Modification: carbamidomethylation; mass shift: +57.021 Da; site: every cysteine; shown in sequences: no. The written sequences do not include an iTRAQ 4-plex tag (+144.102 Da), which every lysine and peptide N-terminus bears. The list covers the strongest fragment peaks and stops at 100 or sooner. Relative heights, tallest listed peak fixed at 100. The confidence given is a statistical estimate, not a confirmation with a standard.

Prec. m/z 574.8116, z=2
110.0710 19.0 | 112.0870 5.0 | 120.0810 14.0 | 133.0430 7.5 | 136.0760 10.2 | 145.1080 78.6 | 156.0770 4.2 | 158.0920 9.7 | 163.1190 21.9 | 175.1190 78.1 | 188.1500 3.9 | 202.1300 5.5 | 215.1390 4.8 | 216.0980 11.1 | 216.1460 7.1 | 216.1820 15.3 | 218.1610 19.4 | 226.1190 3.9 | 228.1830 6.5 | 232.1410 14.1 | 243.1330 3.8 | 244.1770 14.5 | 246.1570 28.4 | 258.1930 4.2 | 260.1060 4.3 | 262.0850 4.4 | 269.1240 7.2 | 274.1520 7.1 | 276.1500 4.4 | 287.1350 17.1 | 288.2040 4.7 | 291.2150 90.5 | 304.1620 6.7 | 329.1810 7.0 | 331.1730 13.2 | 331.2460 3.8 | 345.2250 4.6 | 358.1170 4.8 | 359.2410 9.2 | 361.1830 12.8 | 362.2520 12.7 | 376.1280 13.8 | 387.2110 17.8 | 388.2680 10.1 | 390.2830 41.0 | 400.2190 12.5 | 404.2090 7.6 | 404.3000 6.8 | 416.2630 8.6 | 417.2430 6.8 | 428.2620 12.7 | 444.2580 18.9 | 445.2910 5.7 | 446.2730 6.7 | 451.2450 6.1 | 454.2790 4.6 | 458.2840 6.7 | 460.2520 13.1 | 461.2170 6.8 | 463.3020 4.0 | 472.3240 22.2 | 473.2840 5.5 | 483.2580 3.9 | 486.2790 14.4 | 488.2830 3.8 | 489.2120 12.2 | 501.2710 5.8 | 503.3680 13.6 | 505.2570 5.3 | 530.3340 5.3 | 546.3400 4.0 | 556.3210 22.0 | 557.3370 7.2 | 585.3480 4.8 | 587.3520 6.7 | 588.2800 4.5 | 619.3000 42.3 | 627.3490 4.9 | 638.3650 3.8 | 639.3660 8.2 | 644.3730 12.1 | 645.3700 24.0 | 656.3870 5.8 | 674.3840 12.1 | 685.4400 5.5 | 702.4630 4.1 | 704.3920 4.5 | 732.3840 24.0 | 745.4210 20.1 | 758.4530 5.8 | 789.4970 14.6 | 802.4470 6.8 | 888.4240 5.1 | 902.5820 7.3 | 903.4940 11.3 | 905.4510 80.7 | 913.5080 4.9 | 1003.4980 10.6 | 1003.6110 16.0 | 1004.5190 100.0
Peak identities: 175.12 y(1)+; 304.16 y(2)+; 417.24 y(3)+; 530.33 y(4)+; 644.37 y(5)+; 745.42 y(6)+; 905.45 y(7)+; 244.18 b(1)+; 404.21 b(2)+; 505.26 b(3)+; 619.30 b(4)+; 732.38 b(5)+; 158.09 y(1)-NH3+; 287.14 y(2)-NH3+; 400.22 y(3)-NH3+; 627.35 y(5)-NH3+; 888.42 y(7)-NH3+; 216.18 a(1)+; 704.39 a(5)+; 329.18 int. TNI; 358.12 int. CTN-H2O; 376.13 int. CTN; 489.21 int. CTNI; 112.09 imm. R-NH3; 133.04 imm. C(cam); 145.11 whole tag
Proposed sequence: VCTNIIER (0.99)
PTMs: only the fixed ones | Calculated mass: 1147.6141 Da | Precursor mass error: -4.8 ppm | Share of listed intensity explained: 36% | Protein: Myoferlin (Myof, Q69ZN7) | Organism: Mus musculus | Precursor neutral mass: 1147.609 Da

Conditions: The sample comes from Mus musculus. The sample: material: sperm; itraq mix: Cmtm4 knockout and wild type. For digestion, trypsin was used. MS instrument: Q Exactive.